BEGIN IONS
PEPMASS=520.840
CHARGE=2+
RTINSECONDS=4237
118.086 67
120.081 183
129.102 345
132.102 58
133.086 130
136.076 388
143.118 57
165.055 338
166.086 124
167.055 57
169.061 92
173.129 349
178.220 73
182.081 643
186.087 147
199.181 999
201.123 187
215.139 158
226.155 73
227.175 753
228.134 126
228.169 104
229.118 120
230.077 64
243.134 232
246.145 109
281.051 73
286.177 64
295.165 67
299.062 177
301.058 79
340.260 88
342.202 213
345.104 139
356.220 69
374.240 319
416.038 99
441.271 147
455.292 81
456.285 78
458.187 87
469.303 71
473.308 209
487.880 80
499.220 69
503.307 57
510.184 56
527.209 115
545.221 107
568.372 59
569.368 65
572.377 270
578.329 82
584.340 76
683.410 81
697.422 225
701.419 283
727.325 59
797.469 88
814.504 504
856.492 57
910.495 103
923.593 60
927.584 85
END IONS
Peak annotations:
118.09 → y(1) +V
246.15 → y(2) +Q
374.24 → y(3) +K
473.31 → y(4) +V
572.38 → y(5) +V
701.42 → y(6) +E
814.50 → y(7) +L
927.58 → y(8) +L
227.18 → b(2) +LL
340.26 → b(3) +L
469.30 → b(4) +E
568.37 → b(5) +V
923.59 → b(8) +VKQ
228.13 → y(2)-H2O
229.12 → y(2)-NH3
456.29 → y(4)-NH3
683.41 → y(6)-H2O
455.29 → y(8)-H2O++
199.18 → a(2)
215.14 → LE-CO internal
228.17 → VK internal
243.13 → LE internal
342.20 → LEV internal
356.22 → LLE internal
441.27 → LEVV internal
Hits: {"LLLEVVKQV": 0.99}
Molecular formula: C49H89N11O13
Monoisotopic mass: 1039.6641 Da
Backbone bonds with an ion: 8 of 8
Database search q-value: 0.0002
From protein: Neurobeachin-like protein 1 (NBEAL1, Q6ZS30)
Protein positions: 1845-1853
Observed mass: 1039.665 Da
Residues the ladder does not order: none

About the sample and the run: The sample derives from Homo sapiens. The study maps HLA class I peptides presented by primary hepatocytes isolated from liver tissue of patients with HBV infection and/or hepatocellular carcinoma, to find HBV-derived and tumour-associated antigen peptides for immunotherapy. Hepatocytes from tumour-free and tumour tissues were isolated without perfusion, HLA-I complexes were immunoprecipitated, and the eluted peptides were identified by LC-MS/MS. The sample: extract: HLA-I bound peptides (immunoprecipitation). No protease step here; the peptides were measured undigested. Fragmentation was carried out by HCD, with Orbitrap Fusion Lumos as the instrument.